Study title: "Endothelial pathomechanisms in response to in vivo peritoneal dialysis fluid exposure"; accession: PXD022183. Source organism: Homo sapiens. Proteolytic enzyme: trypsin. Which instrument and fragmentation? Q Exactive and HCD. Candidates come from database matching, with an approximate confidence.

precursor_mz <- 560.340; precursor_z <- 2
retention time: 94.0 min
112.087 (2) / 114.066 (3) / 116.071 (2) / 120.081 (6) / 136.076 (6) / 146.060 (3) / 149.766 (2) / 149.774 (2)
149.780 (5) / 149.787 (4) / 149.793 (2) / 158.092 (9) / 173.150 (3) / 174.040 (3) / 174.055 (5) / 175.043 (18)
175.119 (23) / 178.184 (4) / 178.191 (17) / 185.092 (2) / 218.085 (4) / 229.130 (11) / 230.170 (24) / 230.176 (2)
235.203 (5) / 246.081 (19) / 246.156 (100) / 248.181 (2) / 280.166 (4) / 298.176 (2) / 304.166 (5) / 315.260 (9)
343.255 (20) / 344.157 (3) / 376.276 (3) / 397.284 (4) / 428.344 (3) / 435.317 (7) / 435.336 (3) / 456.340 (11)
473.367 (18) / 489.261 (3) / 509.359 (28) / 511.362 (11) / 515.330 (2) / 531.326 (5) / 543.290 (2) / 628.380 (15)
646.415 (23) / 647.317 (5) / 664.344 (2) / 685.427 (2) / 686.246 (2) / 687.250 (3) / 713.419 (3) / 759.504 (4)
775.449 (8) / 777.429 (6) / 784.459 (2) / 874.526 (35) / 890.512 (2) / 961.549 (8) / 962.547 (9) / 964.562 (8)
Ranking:
#1 [+229.1629]-ILW[+3.9949]IDAR, probability 0.90
Mods: a TMT 6/10/11-plex tag on the N-terminus and oxidation to kynurenine on W3
Theoretical neutral mass: 1118.6651 Da
Matched intensity: 52%
Protein's organism: Homo sapiens
Precursor neutral mass: 1118.665 Da
Order not shown by the fragments: none
Assigned peaks: imm(R-NH3) = 112.087; y1-NH3 = 158.092; y1 = 175.119; y2-NH3 = 229.130; tag ion = 230.170; y2 = 246.156; internal-LW[+3.9949] = 304.166; a1 = 315.260; b1 = 343.255; y3-NH3 = 344.157; a2 = 428.344; b2 = 456.340; b3 = 646.415; y5-NH3 = 647.317; y5 = 664.344; b4 = 759.504; y6 = 777.429; b5 = 874.526